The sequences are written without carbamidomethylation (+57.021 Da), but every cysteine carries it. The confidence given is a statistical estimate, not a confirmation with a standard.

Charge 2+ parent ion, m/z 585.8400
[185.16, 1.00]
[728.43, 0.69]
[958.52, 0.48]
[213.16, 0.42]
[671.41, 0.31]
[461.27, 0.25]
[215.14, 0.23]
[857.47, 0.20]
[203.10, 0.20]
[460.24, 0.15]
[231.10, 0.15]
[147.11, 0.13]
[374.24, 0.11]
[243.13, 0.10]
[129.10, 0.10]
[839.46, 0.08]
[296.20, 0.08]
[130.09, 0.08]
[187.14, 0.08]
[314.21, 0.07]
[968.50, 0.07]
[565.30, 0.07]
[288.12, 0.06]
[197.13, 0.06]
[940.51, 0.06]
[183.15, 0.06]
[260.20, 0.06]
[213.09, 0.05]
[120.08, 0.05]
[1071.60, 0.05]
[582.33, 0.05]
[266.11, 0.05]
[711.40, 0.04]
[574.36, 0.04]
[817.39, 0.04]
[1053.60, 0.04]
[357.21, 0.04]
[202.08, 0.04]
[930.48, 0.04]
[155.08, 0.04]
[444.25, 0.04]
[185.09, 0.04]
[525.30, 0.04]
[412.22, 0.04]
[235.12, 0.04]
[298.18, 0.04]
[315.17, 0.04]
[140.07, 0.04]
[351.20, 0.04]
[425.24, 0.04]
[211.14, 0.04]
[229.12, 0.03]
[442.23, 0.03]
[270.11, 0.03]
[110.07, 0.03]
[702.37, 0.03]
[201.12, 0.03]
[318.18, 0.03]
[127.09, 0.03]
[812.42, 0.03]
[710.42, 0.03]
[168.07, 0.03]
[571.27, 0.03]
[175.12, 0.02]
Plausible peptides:
- VLTEGPLSNLK, probability 99%
Formula: C52H91N13O17; Error: -0.1 ppm; Explained intensity: 84%; Cleavages seen: 10 of 10; Order not shown by the fragments: none
Identified fragments: 147.11 [y1], 260.20 [y2], 374.24 [y3], 461.27 [y4], 574.36 [y5], 671.41 [y6], 728.43 [y7], 857.47 [y8], 958.52 [y9], 1071.60 [y10], 213.16 [b2], 314.21 [b3], 129.10 [y1-H2O], 130.09 [y1-NH3], 357.21 [y3-NH3], 444.25 [y4-NH3], 711.40 [y7-NH3], 839.46 [y8-H2O], 940.51 [y9-H2O], 1053.60 [y10-H2O], 296.20 [b3-H2O], 425.24 [b4-H2O], 185.16 [a2], 127.09 [int GP-CO], 155.08 [int GP], 183.15 [int PL-CO], 187.14 [int LT-CO], 197.13 [int LT-H2O], 201.12 [int LS], 202.08 [int SN], 203.10 [int TE-CO], 211.14 [int PL], 213.09 [int TE-H2O], 215.14 [int LT], 231.10 [int TE], 270.11 [int TEG-H2O], 288.12 [int TEG], 298.18 [int PLS], 315.17 [int LSN], 412.22 [int PLSN], 525.30 [int PLSNL]

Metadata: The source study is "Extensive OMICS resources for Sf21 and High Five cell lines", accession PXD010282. The study covers Spodoptera frugiperda and Trichoplusia ni. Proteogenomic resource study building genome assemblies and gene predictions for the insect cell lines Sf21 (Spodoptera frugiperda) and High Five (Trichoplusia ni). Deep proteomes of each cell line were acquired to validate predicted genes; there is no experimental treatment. Experimental condition: strain: Sf21; material: cells; extract: tryptic peptides, high pH reversed-phase prefractionated; method: MaxQuant Andromeda peak list, HCD FTMS. Peptides were produced with trypsin as the protease. Charge deconvolution was applied to those fragments whose charge was readable.